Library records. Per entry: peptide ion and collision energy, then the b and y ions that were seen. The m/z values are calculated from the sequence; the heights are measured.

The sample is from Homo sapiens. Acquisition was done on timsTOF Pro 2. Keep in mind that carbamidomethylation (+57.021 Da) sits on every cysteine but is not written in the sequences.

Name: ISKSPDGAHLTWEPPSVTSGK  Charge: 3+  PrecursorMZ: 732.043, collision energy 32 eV
- add_peak(772.420, 1000) (y8)
- add_peak(503.769, 813) (b10 2+)
- add_peak(386.714, 604) (y8 2+)
- add_peak(711.854, 468) (b13 2+)
- add_peak(329.218, 459) (b3)
- add_peak(554.293, 415) (b11 2+)
- add_peak(651.340, 415) (y12 2+)
- add_peak(594.798, 408) (y11 2+)
- add_peak(933.455, 408) (y18 2+)
- add_peak(675.367, 389) (y7)
- add_peak(997.503, 380) (y19 2+)
- add_peak(291.166, 376) (y3)
- add_peak(1087.542, 367) (y10)
- add_peak(760.381, 361) (b14 2+)
- add_peak(416.250, 313) (b4)
- add_peak(544.275, 307) (y10 2+)
- add_peak(995.997, 301) (b19 2+)
- add_peak(447.227, 285) (b9 2+)
- add_peak(628.330, 279) (b6)
- add_peak(889.939, 269) (y17 2+)
- add_peak(1006.532, 256) (b10)
- add_peak(1041.019, 256) (y20 2+)
- add_peak(901.463, 253) (y9)
- add_peak(901.957, 240) (b17 2+)
- add_peak(491.282, 209) (y5)
- add_peak(893.448, 206) (b9)
- add_peak(756.389, 196) (b8)
- add_peak(647.333, 180) (b12 2+)
- add_peak(392.214, 104) (y4)
- add_peak(1107.579, 82) (b11)
- add_peak(1301.674, 73) (y12)
- add_peak(1188.589, 38) (y11)

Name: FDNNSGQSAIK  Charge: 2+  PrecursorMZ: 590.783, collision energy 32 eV
- add_peak(690.378, 1000) (y7)
- add_peak(263.103, 951) (b2)
- add_peak(331.234, 951) (y3)
- add_peak(578.221, 824) (b5)
- add_peak(418.266, 814) (y4)
- add_peak(804.421, 814) (y8)
- add_peak(546.325, 686) (y5)
- add_peak(603.346, 539) (y6)
- add_peak(1033.491, 323) (y10)
- add_peak(918.464, 265) (y9)

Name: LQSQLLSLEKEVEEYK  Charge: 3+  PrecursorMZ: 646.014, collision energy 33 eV
- add_peak(847.946, 1000) (y14 2+)
- add_peak(627.317, 967) (y10 2+)
- add_peak(1053.510, 671) (y8)
- add_peak(740.401, 667) (y12 2+)
- add_peak(568.261, 601) (y4)
- add_peak(667.330, 564) (y5)
- add_peak(924.467, 551) (y7)
- add_peak(527.259, 535) (y8 2+)
- add_peak(310.176, 502) (y2)
- add_peak(804.430, 494) (y13 2+)
- add_peak(911.975, 407) (y15 2+)
- add_peak(462.737, 387) (y7 2+)
- add_peak(796.372, 379) (y6)
- add_peak(683.859, 342) (y11 2+)
- add_peak(1253.626, 337) (y10)
- add_peak(570.325, 329) (b5)
- add_peak(1166.594, 321) (y9)
- add_peak(329.182, 292) (b3)
- add_peak(242.150, 255) (b2)
- add_peak(439.219, 255) (y3)
- add_peak(1140.662, 251) (b10)
- add_peak(1366.710, 239) (y11)
- add_peak(457.241, 230) (b4)
- add_peak(1479.794, 144) (y12)
- add_peak(635.356, 128) (b11 2+)
- add_peak(684.890, 128) (b12 2+)
- add_peak(583.801, 123) (y9 2+)
- add_peak(155.592, 37) (y2 2+)

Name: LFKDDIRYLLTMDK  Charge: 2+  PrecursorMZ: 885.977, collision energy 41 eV
- add_peak(720.396, 1000) (y6)
- add_peak(888.494, 888) (b7)
- add_peak(389.255, 819) (b3)
- add_peak(607.312, 759) (y5)
- add_peak(393.180, 733) (y3)
- add_peak(262.140, 715) (y2)
- add_peak(1624.840, 715) (b13)
- add_peak(619.309, 707) (b5)
- add_peak(1277.725, 638) (b10)
- add_peak(494.228, 629) (y4)
- add_peak(732.393, 629) (b6)
- add_peak(1051.557, 604) (b8)
- add_peak(1510.793, 595) (y12)
- add_peak(1164.641, 586) (b9)
- add_peak(1378.773, 578) (b11)
- add_peak(1267.672, 500) (y10)
- add_peak(1382.698, 500) (y11)
- add_peak(1152.645, 207) (y9)